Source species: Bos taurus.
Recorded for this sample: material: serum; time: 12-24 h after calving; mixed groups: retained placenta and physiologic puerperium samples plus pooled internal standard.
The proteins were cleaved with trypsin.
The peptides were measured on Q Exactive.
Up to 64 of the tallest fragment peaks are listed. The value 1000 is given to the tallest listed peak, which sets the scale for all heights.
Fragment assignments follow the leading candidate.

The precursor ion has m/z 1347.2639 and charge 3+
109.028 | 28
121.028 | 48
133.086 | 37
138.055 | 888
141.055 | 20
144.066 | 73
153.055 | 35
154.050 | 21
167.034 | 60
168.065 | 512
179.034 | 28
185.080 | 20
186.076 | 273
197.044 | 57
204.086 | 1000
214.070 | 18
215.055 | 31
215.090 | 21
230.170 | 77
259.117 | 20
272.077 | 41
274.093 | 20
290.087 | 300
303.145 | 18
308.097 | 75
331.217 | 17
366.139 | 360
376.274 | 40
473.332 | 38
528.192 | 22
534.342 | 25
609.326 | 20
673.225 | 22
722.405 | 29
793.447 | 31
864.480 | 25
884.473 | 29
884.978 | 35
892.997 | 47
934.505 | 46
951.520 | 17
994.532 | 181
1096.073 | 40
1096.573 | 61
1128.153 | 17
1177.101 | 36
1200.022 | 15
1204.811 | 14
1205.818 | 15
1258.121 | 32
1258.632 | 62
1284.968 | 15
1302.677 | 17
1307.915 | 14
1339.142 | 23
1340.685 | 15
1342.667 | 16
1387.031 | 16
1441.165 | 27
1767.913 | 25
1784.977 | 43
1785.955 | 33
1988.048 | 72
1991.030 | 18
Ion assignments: 376.27 is y(1)+ +K[TMT6plex] | 534.34 is y(3)+ +GT | 331.22 is b(1)+ +[TMT6plex]-T | 609.33 is b(3)+ +FM | 722.41 is b(4)+ +L | 793.45 is b(5)+ +A | 864.48 is b(6)+ +A | 951.52 is b(7)+ +S | 138.06 is ox HexNAc fragment | 144.07 is ox HexNAc fragment | 168.07 is ox HexNAc-2H2O | 186.08 is ox HexNAc-H2O | 204.09 is ox HexNAc | 290.09 is ox NeuGc-H2O | 308.10 is ox NeuGc | 366.14 is ox HexHexNAc | 528.19 is ox Hex2HexNAc | 893.00 is Y0++ | 994.53 is Y1++ | 1096.07 is Y2++ | 1177.10 is Y3++ | 1258.12 is Y4++ | 1339.14 is Y5++ | 1784.98 is Y0+ | 1988.05 is Y1+ | 230.17 is intact tag | 1096.57 is Y2++ iso1 | 1258.63 is Y4++ iso1
Interpretation: [TMT6plex]-TFMLAASWNGTK[TMT6plex] with an N-glycan of about 2254 Da, composition not settled, taking the precursor as the M+1 isotope peak
Chance of being right: 90%
Neutral mass: 4038.770 Da